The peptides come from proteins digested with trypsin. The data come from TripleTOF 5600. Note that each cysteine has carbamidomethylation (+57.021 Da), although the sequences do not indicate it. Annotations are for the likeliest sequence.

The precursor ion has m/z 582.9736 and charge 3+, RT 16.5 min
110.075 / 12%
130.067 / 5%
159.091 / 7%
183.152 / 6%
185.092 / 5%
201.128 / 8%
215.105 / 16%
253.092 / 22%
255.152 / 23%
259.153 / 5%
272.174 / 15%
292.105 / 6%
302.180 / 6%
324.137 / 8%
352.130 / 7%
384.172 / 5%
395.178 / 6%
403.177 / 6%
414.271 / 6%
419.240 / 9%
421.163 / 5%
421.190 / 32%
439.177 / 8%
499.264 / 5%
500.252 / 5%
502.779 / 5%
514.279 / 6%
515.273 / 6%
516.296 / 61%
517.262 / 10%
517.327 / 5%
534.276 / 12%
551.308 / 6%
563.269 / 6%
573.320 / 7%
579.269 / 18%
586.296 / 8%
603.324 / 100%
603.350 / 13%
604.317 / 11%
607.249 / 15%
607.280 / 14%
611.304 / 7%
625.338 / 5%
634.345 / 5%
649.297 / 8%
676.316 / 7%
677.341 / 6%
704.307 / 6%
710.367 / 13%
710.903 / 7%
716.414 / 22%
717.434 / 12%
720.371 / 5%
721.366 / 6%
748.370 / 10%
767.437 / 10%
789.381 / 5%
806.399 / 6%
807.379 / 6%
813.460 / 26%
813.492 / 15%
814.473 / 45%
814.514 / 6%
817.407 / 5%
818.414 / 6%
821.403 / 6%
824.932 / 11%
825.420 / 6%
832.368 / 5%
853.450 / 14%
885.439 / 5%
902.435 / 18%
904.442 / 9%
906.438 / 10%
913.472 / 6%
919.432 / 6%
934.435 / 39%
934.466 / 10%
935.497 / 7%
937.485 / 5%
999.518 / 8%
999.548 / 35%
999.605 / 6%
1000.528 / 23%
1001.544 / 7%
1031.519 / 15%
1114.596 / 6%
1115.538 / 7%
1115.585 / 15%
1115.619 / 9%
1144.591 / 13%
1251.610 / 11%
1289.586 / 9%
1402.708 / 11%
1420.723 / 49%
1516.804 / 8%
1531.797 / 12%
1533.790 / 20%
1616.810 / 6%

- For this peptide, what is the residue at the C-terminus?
  R (arginine).

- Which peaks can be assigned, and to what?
  immonium H 110.08
immonium W 159.09
b2 215.11
y2-NH3 255.15
y2 272.17
y3 419.24
int(HDW) 439.18
y4-NH3 499.26
y4 516.30
y5-NH3 586.30
y5 603.32
y12(2+) 710.37
y6 716.41
a7 720.37
b7 748.37
y7 813.46
b8 934.44
y8 999.55
b9 1031.52
y9 1114.60
b10 1144.59
y10 1251.61
y12-NH3 1402.71

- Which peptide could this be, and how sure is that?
  VDIPAHDWPISPFPR (0.99)

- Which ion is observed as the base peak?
  Assignment for m/z 603.324: y5, i.e. the last 5 residues (SPFPR), charge 1+.

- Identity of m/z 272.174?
  m/z 272.174 is assigned as y2, that is, the last 2 residues (PR), charge 1+.

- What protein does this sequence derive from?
  (S)-3-amino-2-methylpropionate transaminase (A0A0K0EAS7), residues 222 to 236.